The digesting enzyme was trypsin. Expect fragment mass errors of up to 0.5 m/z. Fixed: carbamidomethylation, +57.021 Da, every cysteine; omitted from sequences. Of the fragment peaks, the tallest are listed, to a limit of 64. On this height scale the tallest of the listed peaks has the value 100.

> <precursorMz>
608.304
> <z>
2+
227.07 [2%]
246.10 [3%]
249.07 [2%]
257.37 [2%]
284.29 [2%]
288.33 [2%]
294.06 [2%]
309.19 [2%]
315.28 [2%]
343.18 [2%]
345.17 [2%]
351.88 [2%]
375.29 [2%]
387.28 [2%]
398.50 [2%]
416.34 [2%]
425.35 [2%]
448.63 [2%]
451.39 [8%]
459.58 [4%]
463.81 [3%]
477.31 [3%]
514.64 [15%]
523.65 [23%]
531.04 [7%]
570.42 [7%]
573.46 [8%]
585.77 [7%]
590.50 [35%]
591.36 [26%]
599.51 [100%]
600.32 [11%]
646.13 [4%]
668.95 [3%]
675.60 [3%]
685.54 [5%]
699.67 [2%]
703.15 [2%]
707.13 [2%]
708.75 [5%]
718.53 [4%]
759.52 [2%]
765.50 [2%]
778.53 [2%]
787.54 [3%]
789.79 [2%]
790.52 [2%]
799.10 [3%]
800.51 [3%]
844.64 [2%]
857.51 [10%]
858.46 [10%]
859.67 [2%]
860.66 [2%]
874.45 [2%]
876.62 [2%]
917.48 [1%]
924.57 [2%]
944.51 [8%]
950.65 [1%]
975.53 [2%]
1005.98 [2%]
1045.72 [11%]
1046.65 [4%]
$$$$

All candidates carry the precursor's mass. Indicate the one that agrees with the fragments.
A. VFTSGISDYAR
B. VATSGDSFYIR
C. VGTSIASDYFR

The answer is B. The matched b and y ions number 1 for A, 12 for B and 2 for C.

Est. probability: 99%
Peak assignments: {"y2+": 288.33, "b5+": 416.34, "y3+": 451.39, "y9-H2O++": 514.64, "y9++": 523.65, "p-H2O++": 599.51, "y5+": 685.54, "b8+": 765.50, "y6+": 800.51, "y7+": 857.51, "y8+": 944.51, "y9+": 1045.72, "y9+ M+1": 1046.65}